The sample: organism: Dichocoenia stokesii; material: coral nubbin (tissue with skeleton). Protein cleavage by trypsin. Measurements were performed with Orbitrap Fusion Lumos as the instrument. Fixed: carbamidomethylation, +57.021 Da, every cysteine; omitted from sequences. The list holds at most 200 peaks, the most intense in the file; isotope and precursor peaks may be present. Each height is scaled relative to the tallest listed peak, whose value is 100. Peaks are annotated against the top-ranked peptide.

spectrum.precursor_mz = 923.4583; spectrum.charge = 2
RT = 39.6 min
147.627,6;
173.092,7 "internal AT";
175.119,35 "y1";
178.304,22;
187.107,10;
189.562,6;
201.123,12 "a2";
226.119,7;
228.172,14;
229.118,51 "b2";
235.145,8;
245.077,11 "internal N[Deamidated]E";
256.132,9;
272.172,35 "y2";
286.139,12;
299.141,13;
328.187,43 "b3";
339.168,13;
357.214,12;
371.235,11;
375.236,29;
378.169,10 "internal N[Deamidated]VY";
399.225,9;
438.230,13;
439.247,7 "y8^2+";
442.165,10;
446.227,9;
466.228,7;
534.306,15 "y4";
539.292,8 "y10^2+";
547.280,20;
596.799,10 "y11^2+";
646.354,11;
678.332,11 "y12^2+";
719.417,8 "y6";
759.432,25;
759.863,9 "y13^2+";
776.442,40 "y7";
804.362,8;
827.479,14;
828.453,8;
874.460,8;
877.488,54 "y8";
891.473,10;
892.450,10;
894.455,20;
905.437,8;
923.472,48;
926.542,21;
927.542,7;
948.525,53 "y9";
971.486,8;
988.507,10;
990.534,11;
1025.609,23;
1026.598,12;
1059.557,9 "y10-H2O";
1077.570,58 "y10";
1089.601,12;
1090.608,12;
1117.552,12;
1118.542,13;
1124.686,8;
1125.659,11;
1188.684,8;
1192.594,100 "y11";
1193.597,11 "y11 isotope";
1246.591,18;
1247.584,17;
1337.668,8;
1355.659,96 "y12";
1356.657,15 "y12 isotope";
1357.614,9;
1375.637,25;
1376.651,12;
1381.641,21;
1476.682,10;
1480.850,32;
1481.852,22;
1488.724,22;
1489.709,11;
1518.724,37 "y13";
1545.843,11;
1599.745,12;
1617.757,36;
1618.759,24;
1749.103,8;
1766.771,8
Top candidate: IN[Deamidated]VYYN[Deamidated]EATGGKYVPR
Estimated probability: 0.98
Modified residues: deamidation on N2 and deamidation on N6; Chemical formula: C84H124N20O27; Precursor error: +4.1 ppm; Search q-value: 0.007; Order not fixed by the main ion series: I1-N2, G11-K12, Y13-V14